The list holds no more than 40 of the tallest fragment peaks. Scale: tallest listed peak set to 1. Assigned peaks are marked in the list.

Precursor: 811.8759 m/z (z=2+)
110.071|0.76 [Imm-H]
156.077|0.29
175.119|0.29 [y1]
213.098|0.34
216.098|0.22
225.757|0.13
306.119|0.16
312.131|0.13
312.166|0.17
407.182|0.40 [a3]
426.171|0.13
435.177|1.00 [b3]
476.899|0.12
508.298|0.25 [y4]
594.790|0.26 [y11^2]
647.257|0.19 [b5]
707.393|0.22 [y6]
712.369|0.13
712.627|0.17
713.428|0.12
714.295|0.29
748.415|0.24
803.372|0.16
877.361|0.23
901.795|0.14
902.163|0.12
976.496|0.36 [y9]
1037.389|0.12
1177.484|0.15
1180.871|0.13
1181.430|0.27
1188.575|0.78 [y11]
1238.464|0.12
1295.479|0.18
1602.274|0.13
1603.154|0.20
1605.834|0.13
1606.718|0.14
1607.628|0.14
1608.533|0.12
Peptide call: [Gln->pyro-Glu]-QWHPDGPDAQPVHR, 0.90
PTMs: cyclisation to pyroglutamate on the N-terminus
Formula: C72H99N23O21
Error: -0.8 ppm
Share of listed intensity explained: 47%
Backbone bonds with an ion: 5 of 13
Protein match: serine--tRNA ligase (A0A0F7SQZ0)
Residues: 130-143
Protein's organism: Phaffia rhodozyma
Measured neutral mass: 1621.737 Da
Residues whose order the peaks leave open: Q1-H3, P4-D5, G6-D8, A9-Q10, P11-H13

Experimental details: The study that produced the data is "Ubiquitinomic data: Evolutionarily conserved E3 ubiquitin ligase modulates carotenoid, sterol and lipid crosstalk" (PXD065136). Organism: Phaffia rhodozyma. Proteolysis was carried out with trypsin. Fragmentation by HCD; spectra measured on Q Exactive HF-X.